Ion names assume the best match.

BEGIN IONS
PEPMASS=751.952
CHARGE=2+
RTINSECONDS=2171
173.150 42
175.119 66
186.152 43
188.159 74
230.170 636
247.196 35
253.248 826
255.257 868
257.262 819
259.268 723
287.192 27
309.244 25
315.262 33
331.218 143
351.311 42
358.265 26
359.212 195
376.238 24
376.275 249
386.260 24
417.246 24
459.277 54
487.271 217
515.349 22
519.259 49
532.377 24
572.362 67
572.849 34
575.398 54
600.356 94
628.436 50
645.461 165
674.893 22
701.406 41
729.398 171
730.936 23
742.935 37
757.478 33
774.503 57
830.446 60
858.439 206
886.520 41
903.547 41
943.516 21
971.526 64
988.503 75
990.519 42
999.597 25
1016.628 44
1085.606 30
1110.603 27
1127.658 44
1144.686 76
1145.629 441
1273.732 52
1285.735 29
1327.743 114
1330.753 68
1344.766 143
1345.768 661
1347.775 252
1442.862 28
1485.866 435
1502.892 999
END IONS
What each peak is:
| m/z | ion |
|---|---|
| 376.275 | y1 |
| 532.377 | y2 |
| 645.461 | y3 |
| 774.503 | y4 |
| 903.547 | y5 |
| 1016.628 | y6 |
| 1144.686 | y7 |
| 572.849 | y7(2+) |
| 359.212 | b1 |
| 487.271 | b2 |
| 600.356 | b3 |
| 729.398 | b4 |
| 858.439 | b5 |
| 971.526 | b6 |
| 358.265 | y1-18 |
| 515.349 | y2-17 |
| 628.436 | y3-17 |
| 757.478 | y4-17 |
| 886.520 | y5-17 |
| 999.597 | y6-17 |
| 1127.658 | y7-17 |
| 1110.603 | b7-17 |
| 331.218 | a1 |
| 459.277 | a2 |
| 572.362 | a3 |
| 701.406 | a4 |
| 830.446 | a5 |
| 1502.892 | parent |
| 230.170 | cleaved tag |
Top candidate: (tmt)-EQIEELRK(tmt)
ID confidence: 99%
Modified residues: a TMT 6/10/11-plex tag on the N-terminus and a TMT 6/10/11-plex tag on K8 | Intensity explained: 38% | Bond coverage: 7 of 7 | Measured neutral mass: 1501.889 Da | Order not fixed by the main ion series: none

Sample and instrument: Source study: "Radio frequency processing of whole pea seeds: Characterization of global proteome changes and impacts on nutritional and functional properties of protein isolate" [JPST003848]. The material is from Lathyrus oleraceus subsp. oleraceus. Proteins were subjected to digestion with trypsin. Acquisition instrument: Q Exactive.